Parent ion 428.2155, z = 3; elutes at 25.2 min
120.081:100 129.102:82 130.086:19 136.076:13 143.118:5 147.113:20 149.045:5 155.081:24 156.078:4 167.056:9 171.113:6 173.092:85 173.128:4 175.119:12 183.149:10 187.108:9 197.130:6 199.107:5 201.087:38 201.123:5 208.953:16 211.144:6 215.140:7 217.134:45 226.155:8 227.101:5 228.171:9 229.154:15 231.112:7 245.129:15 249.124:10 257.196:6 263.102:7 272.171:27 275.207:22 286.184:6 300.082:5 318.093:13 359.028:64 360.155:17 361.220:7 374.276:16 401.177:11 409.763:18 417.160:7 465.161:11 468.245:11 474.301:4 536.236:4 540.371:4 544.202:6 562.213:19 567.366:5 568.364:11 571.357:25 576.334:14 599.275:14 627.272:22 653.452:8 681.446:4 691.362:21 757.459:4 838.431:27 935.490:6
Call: AEFPFDSDVKK (confidence 99%)
Formula: C59H87N13O19; Calculated monoisotopic mass: 1281.6241 Da; Intensity explained: 51%; Backbone bonds with an ion: 8 of 10; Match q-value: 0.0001; Source protein: P-type Na(+) transporter (AA0117_g2571, A0A177DSE0); Location: 512-522; Precursor neutral mass: 1281.625 Da; Order taken from the database: A1-E2, S7-D8
Peak annotations:
- 147.11: y1
- 275.21: y2
- 374.28: y3
- 576.33: y5
- 691.36: y6
- 838.43: y7
- 935.49: y8
- 468.25: y8++
- 201.09: b2
- 129.10: y1-H2O
- 130.09: y1-NH3
- 257.20: y2-H2O
- 173.09: a2
- 300.08: internal DSD-H2O
- 318.09: internal DSD
- 360.16: internal PFD
- 417.16: internal DSDV
- 465.16: internal FDSD
- 562.21: internal PFDSD
- 120.08: imm F

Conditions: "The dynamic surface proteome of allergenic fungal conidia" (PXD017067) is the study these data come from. The study profiles surface-exposed and secreted proteins of allergenic fungal conidia by trypsin shaving, comparing the Aspergillus fumigatus surface proteome across growth temperatures and germination stages, and extends the comparison to Alternaria alternata, Penicillium rubens and Cladosporium herbarum. Digest: trypsin. For these measurements the instrument was Q Exactive.